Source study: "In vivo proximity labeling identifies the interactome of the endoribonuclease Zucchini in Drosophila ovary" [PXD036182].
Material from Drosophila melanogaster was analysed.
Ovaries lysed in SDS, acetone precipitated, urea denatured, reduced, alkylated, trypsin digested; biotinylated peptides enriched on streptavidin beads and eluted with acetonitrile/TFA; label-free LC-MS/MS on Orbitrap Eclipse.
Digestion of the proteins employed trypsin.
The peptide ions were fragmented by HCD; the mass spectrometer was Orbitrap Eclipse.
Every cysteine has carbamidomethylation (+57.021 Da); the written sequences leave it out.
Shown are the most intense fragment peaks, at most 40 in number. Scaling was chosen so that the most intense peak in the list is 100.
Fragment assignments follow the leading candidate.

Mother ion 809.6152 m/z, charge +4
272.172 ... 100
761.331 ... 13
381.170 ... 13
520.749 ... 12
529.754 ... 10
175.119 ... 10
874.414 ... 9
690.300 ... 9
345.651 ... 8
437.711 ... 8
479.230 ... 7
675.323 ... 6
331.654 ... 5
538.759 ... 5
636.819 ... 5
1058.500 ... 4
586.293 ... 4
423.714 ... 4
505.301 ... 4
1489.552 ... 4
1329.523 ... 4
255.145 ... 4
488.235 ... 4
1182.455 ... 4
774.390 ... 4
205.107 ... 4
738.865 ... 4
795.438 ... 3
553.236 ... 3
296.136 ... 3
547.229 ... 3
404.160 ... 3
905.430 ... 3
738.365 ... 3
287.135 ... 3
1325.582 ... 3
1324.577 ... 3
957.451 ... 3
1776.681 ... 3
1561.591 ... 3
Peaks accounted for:
* 272.17 = y2
* 761.33 = b7
* 381.17 = b7 2+
* 529.75 = b10-H2O 2+
* 175.12 = y1
* 874.41 = b8
* 690.30 = b6
* 345.65 = b6 2+
* 437.71 = b8 2+
* 479.23 = b9-H2O 2+
* 675.32 = y5
* 538.76 = b10 2+
* 636.82 = b12-H2O 2+
* 1058.50 = b10-H2O
* 586.29 = b11-H2O 2+
* 255.15 = y2-NH3
* 488.24 = b9 2+
* 774.39 = y6
* 738.87 = b14 2+ isotope
* 553.24 = b5
* 296.14 = b3
* 547.23 = y4
* 404.16 = internal KCD
* 905.43 = y7
* 738.37 = b14 2+
* 287.14 = internal TNA
* 1325.58 = y11 isotope
* 1324.58 = y11
* 957.45 = b9-H2O
Shortlist:
1. SAHEQHAITTLTNACFESSNMMVKCDPR (very high, 99%)
Formula: C132H211N41O46S4 | Monoisotopic mass: 3234.4315 Da | Matched intensity: 84% | Bonds covered: 15 of 27 | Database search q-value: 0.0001 | Taxon: Drosophila melanogaster | Precursor neutral mass: 3234.432 Da